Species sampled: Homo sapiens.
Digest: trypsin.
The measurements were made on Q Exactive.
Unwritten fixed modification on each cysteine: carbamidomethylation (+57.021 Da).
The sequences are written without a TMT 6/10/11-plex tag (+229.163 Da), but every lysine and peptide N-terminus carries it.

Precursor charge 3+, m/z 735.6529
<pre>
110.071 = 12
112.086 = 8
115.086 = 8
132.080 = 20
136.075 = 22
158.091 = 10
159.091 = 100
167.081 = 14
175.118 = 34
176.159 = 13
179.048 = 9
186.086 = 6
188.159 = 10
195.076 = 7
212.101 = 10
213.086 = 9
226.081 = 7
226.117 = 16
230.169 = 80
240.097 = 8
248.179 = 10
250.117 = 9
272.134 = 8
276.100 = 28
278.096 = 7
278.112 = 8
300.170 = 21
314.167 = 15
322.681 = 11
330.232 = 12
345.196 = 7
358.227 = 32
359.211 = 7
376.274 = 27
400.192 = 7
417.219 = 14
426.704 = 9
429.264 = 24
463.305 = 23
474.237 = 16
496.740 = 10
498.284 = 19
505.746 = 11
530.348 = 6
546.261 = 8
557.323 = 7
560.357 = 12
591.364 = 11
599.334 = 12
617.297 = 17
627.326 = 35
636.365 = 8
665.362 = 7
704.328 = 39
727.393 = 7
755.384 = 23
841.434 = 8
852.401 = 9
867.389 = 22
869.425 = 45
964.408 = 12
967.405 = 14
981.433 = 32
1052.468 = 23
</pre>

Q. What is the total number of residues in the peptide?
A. Length: 16 residues.

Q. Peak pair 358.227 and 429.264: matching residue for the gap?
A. A difference of 71.037 is observed; it matches alanine (A), residue mass 71.037.

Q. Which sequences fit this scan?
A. QAS[+79.9663]EQNWANYSAEQNR, probability 99%

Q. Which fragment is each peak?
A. 112.086 [immonium R-NH3] | 136.075 [immonium Y] | 158.091 [y1-NH3+] | 159.091 [immonium W] | 175.118 [y1+] | 186.086 [internal AN] | 230.169 [tag ion] | 250.117 [internal NY-CO] | 272.134 [y2-NH3+] | 278.112 [internal NY] | 330.232 [a1+] | 358.227 [b1+] | 400.192 [y3-NH3+] | 417.219 [y3+] | 429.264 [b2+] | 498.284 [b3-H3PO4+] | 546.261 [y4+] | 617.297 [y5+] | 627.326 [b4-H3PO4+] | 704.328 [y6+] | 755.384 [b5-H3PO4+] | 867.389 [y7+] | 869.425 [b6-H3PO4+] | 964.408 [y8-NH3+] | 967.405 [b6+] | 981.433 [y8+] | 1052.468 [y9+]

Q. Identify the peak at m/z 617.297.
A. m/z 617.297 is assigned as y5+, that is, the last 5 residues (AEQNR), charge 1+.

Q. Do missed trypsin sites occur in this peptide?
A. Zero.